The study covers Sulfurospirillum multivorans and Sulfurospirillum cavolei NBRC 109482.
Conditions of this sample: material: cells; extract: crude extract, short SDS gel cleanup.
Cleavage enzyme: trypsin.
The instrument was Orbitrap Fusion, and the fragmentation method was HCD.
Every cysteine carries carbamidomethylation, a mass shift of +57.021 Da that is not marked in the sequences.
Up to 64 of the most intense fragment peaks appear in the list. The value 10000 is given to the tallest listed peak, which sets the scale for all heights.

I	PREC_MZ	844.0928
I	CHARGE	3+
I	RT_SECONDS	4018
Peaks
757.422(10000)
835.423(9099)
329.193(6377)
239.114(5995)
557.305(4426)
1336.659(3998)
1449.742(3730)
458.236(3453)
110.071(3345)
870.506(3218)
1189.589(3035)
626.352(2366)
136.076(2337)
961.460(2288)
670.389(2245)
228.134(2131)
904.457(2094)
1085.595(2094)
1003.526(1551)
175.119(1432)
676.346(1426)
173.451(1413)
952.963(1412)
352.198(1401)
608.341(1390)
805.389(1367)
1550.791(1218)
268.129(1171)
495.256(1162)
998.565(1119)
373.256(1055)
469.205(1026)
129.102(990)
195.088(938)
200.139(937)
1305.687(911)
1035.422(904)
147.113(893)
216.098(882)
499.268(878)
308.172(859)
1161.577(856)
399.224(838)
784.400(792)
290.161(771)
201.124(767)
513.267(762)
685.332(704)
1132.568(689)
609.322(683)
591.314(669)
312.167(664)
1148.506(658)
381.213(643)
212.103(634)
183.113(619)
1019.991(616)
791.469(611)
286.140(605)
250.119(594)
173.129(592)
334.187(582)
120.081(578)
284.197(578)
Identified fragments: y1 +R (175.12) | y3 +PG (329.19) | y4 +E (458.24) | y5 +V (557.31) | y6 +I (670.39) | y7 +S (757.42) | y8 +I (870.51) | y9 +Q (998.57) | y10 +S (1085.60) | y12 +GY (1305.69) | y18 2+ (952.96) | b2 +LN (228.13) | b5 +PST (513.27) | b6 +L (626.35) | y3-NH3 (312.17) | b5-H2O (495.26) | b6-H2O (608.34) | b6-NH3 (609.32) | a2 (200.14) | int IS-CO (173.13) | int IS-H2O (183.11) | int IS (201.12) | int NP (212.10) | int SQ (216.10) | int PST-H2O (268.13) | int PST (286.14) | int PSTL (399.22) | int PNAGE (469.21) | imm(Y) (136.08)
Plausible peptides:
  LNPSTLPNAGEMGYSQISIVEPGR (99%)
Modified residues: none
Molecular formula: C109H176N30O37S
Monoisotopic mass: 2529.2533 Da
Explained intensity: 49%
Backbone bonds with an ion: 13 of 23
Protein match: Endoribonuclease L-PSP (SMUL_1282, A0AA86DXY3)
Protein positions: 8-31
Stretches of unproven order: L1-N2, P3-T5, P7-M12, G13-Y14, P22-G23